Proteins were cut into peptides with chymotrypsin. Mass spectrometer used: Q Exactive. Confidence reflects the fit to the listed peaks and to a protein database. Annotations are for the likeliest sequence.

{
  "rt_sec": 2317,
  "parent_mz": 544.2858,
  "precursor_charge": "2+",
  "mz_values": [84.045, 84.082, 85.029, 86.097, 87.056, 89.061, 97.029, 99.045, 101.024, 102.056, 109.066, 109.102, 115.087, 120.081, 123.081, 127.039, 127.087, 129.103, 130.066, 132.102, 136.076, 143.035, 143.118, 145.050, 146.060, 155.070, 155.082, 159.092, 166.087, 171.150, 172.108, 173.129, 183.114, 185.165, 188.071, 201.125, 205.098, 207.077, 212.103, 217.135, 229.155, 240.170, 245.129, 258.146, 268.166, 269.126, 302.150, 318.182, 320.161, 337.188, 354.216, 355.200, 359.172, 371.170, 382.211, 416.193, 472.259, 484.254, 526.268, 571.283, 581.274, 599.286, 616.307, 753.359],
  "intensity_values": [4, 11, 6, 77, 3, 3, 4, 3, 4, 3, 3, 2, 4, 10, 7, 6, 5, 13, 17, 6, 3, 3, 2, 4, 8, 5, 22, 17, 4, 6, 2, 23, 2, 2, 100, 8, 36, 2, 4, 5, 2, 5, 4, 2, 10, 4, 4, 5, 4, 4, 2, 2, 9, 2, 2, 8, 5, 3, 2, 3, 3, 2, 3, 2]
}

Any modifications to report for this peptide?
No, none to report.

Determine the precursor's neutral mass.
Subtract 1.00728 from the m/z and multiply the result by 2: 1086.557 Da.

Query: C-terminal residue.
Tryptophan (W).

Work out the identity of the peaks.
mz,ion
205.098,y1+
318.182,y2+
472.259,y4+
201.125,b2+
258.146,b3+
355.200,b4+
616.307,b6+
183.114,b2-H2O+
337.188,b4-H2O+
484.254,b5-H2O+
599.286,b6-NH3+
753.359,b8-NH3+
173.129,a2+
268.166,LGP internal
269.126,NPG internal
302.150,GPF internal
359.172,PFN internal
382.211,NPGI internal
416.193,GPFN internal
86.097,imm. L/I
87.056,imm. N
120.081,imm. F
159.092,imm. W

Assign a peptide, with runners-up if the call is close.
SLGPFNPGIW (near certain)

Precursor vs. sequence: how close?
The m/z calculates to 544.2822, so the error is +6.6 ppm.

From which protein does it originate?
Putative Nitrite oxidoreductase, membrane subunit (NITMOv2_3624, A0A0K2GGE5), residues 199 to 208.

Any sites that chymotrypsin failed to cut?
2, after L2 and F5.